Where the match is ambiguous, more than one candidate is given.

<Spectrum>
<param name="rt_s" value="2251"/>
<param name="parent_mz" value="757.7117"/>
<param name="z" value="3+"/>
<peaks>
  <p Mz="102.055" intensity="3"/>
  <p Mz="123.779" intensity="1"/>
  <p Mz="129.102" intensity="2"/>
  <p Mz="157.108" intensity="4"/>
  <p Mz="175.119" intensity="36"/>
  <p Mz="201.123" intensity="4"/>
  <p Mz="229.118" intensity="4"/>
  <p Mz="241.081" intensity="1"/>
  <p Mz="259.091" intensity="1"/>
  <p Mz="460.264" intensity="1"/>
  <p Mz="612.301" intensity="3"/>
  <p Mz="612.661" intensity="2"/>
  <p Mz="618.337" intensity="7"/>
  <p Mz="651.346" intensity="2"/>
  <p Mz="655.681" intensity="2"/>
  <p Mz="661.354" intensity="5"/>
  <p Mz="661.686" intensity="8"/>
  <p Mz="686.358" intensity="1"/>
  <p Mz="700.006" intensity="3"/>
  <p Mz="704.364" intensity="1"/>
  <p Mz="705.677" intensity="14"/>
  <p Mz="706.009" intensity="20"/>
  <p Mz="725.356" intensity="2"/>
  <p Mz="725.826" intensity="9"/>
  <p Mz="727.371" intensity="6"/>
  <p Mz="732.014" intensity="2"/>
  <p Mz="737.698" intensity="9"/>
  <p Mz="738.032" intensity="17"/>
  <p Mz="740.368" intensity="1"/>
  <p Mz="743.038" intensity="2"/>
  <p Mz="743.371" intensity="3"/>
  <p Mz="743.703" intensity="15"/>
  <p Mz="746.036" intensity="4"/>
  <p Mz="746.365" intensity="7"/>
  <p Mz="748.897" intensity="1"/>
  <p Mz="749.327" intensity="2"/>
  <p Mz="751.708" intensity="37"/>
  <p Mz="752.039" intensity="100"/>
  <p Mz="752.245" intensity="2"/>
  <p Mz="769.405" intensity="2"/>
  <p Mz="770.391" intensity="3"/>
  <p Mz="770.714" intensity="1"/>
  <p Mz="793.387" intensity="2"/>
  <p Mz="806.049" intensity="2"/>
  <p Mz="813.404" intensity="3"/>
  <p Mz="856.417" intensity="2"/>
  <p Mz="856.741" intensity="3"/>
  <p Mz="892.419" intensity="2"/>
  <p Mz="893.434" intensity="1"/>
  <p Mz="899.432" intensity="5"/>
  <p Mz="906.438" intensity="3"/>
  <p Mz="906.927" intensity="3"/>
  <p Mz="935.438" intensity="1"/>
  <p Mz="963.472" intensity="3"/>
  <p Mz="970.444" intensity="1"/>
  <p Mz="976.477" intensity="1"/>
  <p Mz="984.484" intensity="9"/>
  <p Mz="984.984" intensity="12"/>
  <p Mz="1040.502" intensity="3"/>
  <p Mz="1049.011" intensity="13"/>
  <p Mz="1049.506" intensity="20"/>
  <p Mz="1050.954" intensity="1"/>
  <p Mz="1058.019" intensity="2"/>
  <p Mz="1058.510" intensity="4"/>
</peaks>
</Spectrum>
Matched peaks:
175.119 → y1
460.264 → y3
686.358 → y5
651.346 → y10^2
618.337 → y15^3
661.354 → y16^3
704.364 → y17^3
970.444 → b8
612.301 → b10^2
793.387 → b13^2
906.438 → b15^2
984.484 → b16^2
1049.011 → b17^2
157.108 → y1-H2O
769.405 → y12-NH3^2
1040.502 → b17-NH3^2
751.708 → parent-H2O^3
752.039 → parent-NH3^3
241.081 → internal-EE-H2O
259.091 → internal-EE
102.055 → immonium E
661.686 → y16^3+i
984.984 → b16^2+i
1049.506 → b17^2+i
Likeliest peptide: C(+57.02)EEGQIPRPRPQHPERER [40%]
Neutral mass: 2270.113 Da

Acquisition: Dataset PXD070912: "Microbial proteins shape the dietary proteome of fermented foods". Experimental condition: material: tempeh; extract: SDS lysate, S-Trap tryptic peptides. The protease used was trypsin. The spectra come from Orbitrap Exploris 480, and fragmentation was by HCD.